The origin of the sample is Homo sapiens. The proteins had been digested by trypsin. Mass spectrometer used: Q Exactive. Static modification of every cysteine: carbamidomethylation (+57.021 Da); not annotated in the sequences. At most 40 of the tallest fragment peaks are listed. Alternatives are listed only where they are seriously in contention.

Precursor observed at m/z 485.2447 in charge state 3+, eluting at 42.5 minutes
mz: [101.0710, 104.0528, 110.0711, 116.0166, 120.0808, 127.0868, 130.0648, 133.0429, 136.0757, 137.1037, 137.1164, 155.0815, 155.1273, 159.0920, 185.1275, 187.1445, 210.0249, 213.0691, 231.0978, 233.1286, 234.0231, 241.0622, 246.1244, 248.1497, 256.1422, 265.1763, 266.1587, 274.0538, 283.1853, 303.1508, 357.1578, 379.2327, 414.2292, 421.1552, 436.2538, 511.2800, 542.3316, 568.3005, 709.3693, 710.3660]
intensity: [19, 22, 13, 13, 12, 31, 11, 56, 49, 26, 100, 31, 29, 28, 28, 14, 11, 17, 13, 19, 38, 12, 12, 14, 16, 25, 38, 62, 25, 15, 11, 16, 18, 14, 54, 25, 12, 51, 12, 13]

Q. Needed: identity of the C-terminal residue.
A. Lysine, symbol K.

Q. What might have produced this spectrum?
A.
1) CPYK[Label:13C(6)15N(2)]DTLGPMQK[Label:13C(6)15N(2)] (prob. 99%)

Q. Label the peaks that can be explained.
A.
| m/z | ion |
|---|---|
| 155.1273 | y1 |
| 283.1853 | y2 |
| 414.2292 | y3 |
| 511.2800 | y4 |
| 256.1422 | y4++ |
| 568.3005 | y5 |
| 421.1552 | b3 |
| 137.1164 | y1-H2O |
| 265.1763 | y2-H2O |
| 266.1587 | y2-NH3 |
| 133.0429 | a1 |
| 357.1578 | internal PMQ |
| 101.0710 | imm. Q |
| 104.0528 | imm. M |
| 136.0757 | imm. Y |

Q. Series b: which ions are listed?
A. b3.